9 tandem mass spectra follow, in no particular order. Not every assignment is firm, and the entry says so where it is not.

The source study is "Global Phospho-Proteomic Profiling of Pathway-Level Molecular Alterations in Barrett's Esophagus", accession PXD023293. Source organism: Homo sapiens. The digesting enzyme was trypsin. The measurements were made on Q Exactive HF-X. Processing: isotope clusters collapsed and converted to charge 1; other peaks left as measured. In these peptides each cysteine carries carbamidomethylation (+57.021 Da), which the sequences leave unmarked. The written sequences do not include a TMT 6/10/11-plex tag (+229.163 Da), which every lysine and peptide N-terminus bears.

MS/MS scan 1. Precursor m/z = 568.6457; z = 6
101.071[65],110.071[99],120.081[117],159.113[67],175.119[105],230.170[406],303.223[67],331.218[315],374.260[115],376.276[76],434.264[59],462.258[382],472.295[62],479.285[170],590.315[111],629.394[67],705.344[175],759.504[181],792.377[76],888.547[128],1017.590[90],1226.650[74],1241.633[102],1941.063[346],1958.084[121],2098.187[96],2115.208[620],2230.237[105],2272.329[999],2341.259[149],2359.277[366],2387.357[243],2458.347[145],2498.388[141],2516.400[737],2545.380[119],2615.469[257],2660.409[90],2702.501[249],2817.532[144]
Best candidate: TMQDSVEDFKTKYEEEINKR (prob. 99%)
Chemical formula: C138[13C]16H248N32[15N]4O47S; Calculated monoisotopic mass: 3405.8261 Da; Precursor error: +1.3 ppm; Protein's organism: Homo sapiens
Labelled peaks: immonium Q 101.071, immonium F 120.081, y1 175.119, intact tag 230.170, a1 303.223, b1 331.218, a2 434.264, b2 462.258, b3 590.315, y3-NH3 629.394, b4 705.344, y4 759.504, b5 792.377, y5 888.547, y6 1017.590, y12 2272.329, y13 2387.357, y14-H2O 2498.388, y14 2516.400, y15 2615.469, y16 2702.501, y17 2817.532

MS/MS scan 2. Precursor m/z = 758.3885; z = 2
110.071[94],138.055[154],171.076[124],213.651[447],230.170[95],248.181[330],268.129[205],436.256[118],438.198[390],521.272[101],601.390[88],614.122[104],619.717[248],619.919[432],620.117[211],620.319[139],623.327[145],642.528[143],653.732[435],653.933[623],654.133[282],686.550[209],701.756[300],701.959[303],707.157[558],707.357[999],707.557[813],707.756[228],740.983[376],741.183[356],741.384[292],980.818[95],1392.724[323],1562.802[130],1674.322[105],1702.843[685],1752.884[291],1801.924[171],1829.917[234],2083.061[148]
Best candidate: none found

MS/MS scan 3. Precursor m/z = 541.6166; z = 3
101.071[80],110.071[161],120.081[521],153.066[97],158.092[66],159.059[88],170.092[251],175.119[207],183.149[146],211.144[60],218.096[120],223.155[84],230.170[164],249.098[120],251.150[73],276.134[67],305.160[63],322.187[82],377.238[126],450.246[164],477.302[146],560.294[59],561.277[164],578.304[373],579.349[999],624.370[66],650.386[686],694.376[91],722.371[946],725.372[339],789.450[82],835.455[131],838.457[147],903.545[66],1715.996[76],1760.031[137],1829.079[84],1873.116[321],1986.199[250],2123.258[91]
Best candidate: unassigned

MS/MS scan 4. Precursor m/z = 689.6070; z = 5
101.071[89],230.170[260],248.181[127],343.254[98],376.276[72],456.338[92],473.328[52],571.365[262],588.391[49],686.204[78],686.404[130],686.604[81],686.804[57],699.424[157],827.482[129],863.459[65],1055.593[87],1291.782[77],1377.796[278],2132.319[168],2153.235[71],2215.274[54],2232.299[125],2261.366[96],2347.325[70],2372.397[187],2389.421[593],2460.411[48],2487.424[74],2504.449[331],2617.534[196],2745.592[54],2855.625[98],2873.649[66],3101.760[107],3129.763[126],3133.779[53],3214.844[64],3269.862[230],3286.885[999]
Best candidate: LLDQQLDQELVKRDEQLGMKK (prob. 99%)
Chemical formula: C140[13C]16H267N35[15N]4O44S; Calculated monoisotopic mass: 3442.9993 Da; Precursor error: -0.2 ppm; Protein's organism: Homo sapiens
Labelled peaks: immonium Q 101.071, intact tag 230.170, b1 343.254, y1 376.276, b2 456.338, b3 571.365, parent-NH3^5+ 686.204, parent-NH3^5+ isotope 686.404, parent-NH3^5+ 2nd isotope 686.604, parent-NH3^5+ 3rd isotope 686.804, b4 699.424, b5 827.482, b7 1055.593, y7 1291.782, y12 2132.319, b14 2153.235, y13 2261.366, y14-NH3 2372.397, y14 2389.421, y15-NH3 2487.424, y15 2504.449, y16 2617.534, y17 2745.592, y18-H2O 2855.625, y18 2873.649, y20 3101.760

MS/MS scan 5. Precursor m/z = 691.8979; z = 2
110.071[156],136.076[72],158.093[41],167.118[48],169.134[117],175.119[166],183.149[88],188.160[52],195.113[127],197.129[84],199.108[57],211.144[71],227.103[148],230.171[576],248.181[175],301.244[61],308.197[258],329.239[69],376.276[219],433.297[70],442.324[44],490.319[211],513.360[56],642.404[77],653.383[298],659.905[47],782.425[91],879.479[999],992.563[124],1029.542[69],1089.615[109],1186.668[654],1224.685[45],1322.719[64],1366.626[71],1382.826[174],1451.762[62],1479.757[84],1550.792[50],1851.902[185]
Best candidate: no peptide assigned

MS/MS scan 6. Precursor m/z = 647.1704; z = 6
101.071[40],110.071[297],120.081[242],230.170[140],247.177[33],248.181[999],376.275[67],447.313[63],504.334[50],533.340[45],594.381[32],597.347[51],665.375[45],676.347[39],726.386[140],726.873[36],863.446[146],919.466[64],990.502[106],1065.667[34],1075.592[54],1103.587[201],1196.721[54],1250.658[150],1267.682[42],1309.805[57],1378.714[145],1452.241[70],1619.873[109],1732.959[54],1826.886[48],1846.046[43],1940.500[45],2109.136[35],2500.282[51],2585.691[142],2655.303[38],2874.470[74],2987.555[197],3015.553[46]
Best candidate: no peptide assigned

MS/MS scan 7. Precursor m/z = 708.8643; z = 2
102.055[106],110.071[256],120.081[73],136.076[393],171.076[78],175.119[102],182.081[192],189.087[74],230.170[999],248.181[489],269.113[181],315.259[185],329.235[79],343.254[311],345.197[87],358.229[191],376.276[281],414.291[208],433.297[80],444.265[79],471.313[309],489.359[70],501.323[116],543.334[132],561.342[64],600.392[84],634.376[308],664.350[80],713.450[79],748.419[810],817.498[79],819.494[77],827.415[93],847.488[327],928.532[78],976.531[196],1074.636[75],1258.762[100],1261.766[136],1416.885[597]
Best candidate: no reliable match

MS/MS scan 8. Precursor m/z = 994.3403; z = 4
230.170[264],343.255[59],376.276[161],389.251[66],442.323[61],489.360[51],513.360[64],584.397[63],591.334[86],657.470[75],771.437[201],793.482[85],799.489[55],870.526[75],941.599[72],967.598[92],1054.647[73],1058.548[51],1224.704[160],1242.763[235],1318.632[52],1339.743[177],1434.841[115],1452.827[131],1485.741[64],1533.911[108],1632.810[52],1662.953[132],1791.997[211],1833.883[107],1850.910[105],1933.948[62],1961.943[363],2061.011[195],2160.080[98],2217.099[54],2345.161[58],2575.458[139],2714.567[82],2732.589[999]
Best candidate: no peptide assigned

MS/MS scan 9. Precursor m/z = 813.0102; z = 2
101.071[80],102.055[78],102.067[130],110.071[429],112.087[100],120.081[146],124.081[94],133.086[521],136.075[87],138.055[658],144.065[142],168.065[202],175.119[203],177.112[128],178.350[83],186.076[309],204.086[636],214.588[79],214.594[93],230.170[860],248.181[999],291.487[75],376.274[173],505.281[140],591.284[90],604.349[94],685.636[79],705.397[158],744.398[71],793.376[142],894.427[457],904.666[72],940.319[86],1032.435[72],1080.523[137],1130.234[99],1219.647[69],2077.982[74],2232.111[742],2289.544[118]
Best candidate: unknown